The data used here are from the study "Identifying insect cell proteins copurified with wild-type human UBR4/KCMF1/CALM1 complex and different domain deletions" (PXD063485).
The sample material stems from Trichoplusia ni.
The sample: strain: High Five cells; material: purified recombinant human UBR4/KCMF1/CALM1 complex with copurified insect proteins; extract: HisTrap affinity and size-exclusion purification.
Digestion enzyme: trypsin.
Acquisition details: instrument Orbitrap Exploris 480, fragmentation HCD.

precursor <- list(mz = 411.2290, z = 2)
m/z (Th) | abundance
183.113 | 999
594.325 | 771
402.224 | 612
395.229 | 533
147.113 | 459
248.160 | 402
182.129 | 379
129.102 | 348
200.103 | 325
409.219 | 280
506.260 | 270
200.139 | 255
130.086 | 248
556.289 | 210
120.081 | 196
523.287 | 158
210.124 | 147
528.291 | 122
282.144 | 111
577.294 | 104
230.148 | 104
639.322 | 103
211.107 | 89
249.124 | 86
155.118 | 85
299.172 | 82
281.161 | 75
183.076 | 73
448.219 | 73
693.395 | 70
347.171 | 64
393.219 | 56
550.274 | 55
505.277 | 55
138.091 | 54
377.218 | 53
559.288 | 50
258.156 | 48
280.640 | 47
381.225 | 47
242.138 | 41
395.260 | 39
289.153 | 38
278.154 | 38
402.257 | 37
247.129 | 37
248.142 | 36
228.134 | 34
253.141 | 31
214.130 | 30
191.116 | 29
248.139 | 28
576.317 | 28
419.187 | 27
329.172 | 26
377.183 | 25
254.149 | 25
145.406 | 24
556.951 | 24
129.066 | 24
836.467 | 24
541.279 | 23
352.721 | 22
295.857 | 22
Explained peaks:
- y1, 147.11
- y2, 248.16
- y3, 395.23
- y4, 523.29
- y5, 594.33
- y6, 693.40
- b2, 228.13
- b3, 299.17
- y1-H2O, 129.10
- y1-NH3, 130.09
- y2-H2O, 230.15
- y3-H2O, 377.22
- y4-H2O, 505.28
- y4-NH3, 506.26
- y4-H2O²⁺, 253.14
- y5-H2O, 576.32
- y5-NH3, 577.29
- y5-NH3²⁺, 289.15
- b2-H2O, 210.12
- b2-NH3, 211.11
- b3-H2O, 281.16
- b3-NH3, 282.14
- b4-H2O, 409.22
- b5-H2O, 556.29
- a2, 200.14
- precursor-H2O²⁺, 402.22
- internal AQ, 200.10
- internal FT, 249.12
- internal AQF, 347.17
- internal QFT, 377.18
- internal AQFT, 448.22
- F immonium, 120.08
Proposed peptide: QVAQFTK (confidence 0.99)
Theoretical neutral mass: 820.4443 Da
Explained intensity: 70%
Cleavages seen: 6 of 6
Organism: Trichoplusia ni
Neutral mass: 820.443 Da
Order taken from the database: none